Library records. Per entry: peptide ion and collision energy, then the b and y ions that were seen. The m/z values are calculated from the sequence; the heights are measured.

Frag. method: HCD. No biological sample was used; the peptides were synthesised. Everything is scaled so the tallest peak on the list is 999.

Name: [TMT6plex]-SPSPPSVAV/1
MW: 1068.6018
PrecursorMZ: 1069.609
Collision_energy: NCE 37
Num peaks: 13
189.123 30 y2
288.192 20 y3
317.202 549 b1
414.255 40 b2
472.277 150 y5
501.287 569 b3
569.329 999 y6
598.340 20 b4
656.361 10 y7
753.414 40 y8
782.425 170 b6
881.493 80 b7
952.530 50 b8

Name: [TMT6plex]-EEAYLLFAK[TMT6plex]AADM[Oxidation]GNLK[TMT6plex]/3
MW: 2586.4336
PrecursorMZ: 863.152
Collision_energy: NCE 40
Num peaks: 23
359.213 460 b1
376.276 619 y1
488.255 619 b2
489.360 240 y2
559.292 689 b3
603.403 110 y3
660.424 350 y4
711.413 20 y9²⁺
722.356 999 b4
762.447 350 b9²⁺
797.966 190 b10²⁺
807.460 210 y5
820.466 30 y11²⁺
833.484 250 b11²⁺
835.440 989 b5
877.008 170 y12²⁺
890.998 380 b12²⁺
948.524 689 b6
993.524 40 y7
1064.561 30 y8
1095.592 310 b7
1166.630 260 b8
1421.819 40 y9

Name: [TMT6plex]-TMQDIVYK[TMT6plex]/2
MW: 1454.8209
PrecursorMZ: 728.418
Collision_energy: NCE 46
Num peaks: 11
331.218 360 b1
376.276 210 y1
462.258 160 b2
539.339 220 y2
590.317 110 b3
638.407 80 y3
705.344 999 b4
751.492 40 y4
818.428 110 b5
866.518 20 y5
917.496 40 b6

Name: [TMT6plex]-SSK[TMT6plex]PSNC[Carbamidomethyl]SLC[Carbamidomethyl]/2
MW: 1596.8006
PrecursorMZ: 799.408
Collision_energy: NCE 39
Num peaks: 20
179.048 539 y1
292.133 160 y2
317.202 200 b1
379.165 30 y3
404.234 150 b2
473.292 130 b5²⁺
530.314 390 b6²⁺
539.195 30 y4
610.329 689 b7²⁺
653.845 999 b8²⁺
710.387 310 b9²⁺
761.492 320 b3
837.323 210 y7
945.577 40 b5
1059.620 140 b6
1194.581 50 y8
1219.651 50 b7
1281.613 60 y9
1306.683 50 b8
1419.767 20 b9

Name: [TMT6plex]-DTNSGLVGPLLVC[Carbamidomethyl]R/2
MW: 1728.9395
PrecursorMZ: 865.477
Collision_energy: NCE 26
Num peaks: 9
175.119 500 y1
345.197 749 b1
560.288 250 b3
647.320 250 b4
814.460 749 y7
817.425 500 b6
913.529 250 y8
916.494 999 b7
973.515 250 b8

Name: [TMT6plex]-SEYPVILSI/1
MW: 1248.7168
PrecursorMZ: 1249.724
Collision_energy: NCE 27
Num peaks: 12
219.134 10 y2
317.202 50 b1
445.302 10 y4
446.245 270 b2
609.308 839 b3
641.423 140 y6
706.361 100 b4
804.487 60 y7
805.429 649 b5
918.513 999 b6
1031.597 879 b7
1118.630 320 b8

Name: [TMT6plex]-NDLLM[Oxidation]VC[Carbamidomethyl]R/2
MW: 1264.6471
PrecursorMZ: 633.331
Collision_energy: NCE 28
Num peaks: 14
175.119 450 y1
335.150 70 y2
344.213 190 b1
434.218 70 y3
459.240 999 b2
572.324 290 b3
581.253 50 y4
685.408 370 b4
694.337 50 y5
807.422 300 y6
832.444 200 b5
922.448 60 y7
931.512 140 b6
1091.543 80 b7

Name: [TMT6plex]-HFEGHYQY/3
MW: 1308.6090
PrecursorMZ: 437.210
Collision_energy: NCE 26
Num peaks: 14
182.081 350 y1
184.118 100 b1²⁺
310.140 20 y2
350.684 30 b4²⁺
367.229 380 b1
419.214 999 b5²⁺
500.746 260 b6²⁺
514.298 70 b2
564.775 160 b7²⁺
643.340 150 b3
667.283 30 y5
700.362 420 b4
796.326 30 y6
837.421 170 b5

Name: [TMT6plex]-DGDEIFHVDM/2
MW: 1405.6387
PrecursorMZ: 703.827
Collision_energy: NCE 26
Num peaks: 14
265.085 10 y2
345.197 20 b1
364.154 20 y3
501.213 120 y4
517.246 50 b3
522.253 999 b7²⁺
571.788 569 b8²⁺
629.301 519 b9²⁺
646.288 40 b4
648.281 40 y5
759.372 110 b5
890.408 10 y7
906.441 240 b6
1043.500 20 b7

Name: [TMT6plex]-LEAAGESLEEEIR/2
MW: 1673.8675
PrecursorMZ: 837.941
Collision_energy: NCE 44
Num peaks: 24
175.119 969 y1
288.203 999 y2
343.254 500 b1
417.246 180 y3
472.297 559 b2
543.334 260 b3
546.288 190 y4
614.371 190 b4
671.393 130 b5
675.331 30 y5
788.415 30 y6
800.435 180 b6
875.447 110 y7
887.467 200 b7
1000.551 50 b8
1004.490 10 y8
1061.511 60 y9
1129.594 60 b9
1132.548 60 y10
1203.585 110 y11
1258.636 30 b10
1332.628 70 y12
1387.679 10 b11
1500.763 20 b12